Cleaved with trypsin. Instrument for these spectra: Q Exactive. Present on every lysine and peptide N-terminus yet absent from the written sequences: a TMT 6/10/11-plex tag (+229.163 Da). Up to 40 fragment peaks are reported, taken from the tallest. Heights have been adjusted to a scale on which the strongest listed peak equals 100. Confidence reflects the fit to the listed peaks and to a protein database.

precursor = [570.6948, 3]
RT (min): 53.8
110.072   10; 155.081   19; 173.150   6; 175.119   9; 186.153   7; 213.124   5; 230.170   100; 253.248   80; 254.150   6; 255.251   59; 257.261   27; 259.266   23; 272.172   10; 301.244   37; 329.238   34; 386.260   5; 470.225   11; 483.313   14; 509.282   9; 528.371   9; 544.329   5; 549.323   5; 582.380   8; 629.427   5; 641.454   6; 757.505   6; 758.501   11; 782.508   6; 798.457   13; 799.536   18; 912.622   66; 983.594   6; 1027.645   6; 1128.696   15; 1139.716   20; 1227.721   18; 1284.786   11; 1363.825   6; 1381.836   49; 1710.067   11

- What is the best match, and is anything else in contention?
  VPGVTDIGLKPR [confident, 99%]

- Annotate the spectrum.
  175.119 [y(1)], 230.170 [cleaved tag], 254.150 [int. PGV], 272.172 [y(2)], 301.244 [a(1)], 329.238 [b(1)], 470.225 [int. PGVTD], 483.313 [b(3)], 528.371 [int. GLK], 582.380 [b(4)], 629.427 [y(3)], 641.454 [int. IGLK], 782.508 [y(5)-NH3], 798.457 [b(6)], 799.536 [y(5)], 912.622 [y(6)], 1027.645 [y(7)], 1128.696 [y(8)], 1284.786 [y(10)], 1363.825 [y(11)-H2O], 1381.836 [y(11)], 1710.067 [p]

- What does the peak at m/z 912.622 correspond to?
  The annotation at m/z 912.622 is y(6), which stands for the last 6 residues (IGLKPR), charge 1+.

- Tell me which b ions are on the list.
  b1, b3, b4 and b6.